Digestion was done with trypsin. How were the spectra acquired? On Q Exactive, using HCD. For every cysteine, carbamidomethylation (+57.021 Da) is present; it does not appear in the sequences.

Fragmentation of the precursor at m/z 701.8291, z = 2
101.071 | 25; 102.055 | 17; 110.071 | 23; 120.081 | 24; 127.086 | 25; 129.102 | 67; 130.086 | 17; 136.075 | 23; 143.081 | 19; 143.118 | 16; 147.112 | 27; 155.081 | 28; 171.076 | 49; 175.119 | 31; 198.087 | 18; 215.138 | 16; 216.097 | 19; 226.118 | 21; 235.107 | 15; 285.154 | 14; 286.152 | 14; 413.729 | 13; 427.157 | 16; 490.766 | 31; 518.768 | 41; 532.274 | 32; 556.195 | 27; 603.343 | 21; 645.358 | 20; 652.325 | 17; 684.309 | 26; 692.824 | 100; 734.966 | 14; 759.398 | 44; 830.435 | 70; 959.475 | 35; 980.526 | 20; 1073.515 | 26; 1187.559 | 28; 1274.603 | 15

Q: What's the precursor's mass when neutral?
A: 1401.644 Da [(m/z − 1.00728) × 2].

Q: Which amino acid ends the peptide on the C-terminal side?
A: V (valine).

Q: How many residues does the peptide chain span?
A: Residue count: 12.

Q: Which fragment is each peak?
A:
| m/z | ion |
|---|---|
| 532.274 | y4 |
| 645.358 | y5 |
| 759.398 | y6 |
| 830.435 | y7 |
| 959.475 | y8 |
| 1073.515 | y9 |
| 1187.559 | y10 |
| 1274.603 | y11 |
| 216.097 | b2 |
| 198.087 | b2-H2O |
| 427.157 | b4-NH3 |
| 556.195 | b5-NH3 |
| 101.071 | a1 |
| 692.824 | prec-H2O++ |
| 286.152 | int RE |
| 102.055 | E immonium |

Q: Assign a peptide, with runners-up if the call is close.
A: QSNNEANLREEV
Conf.: 0.99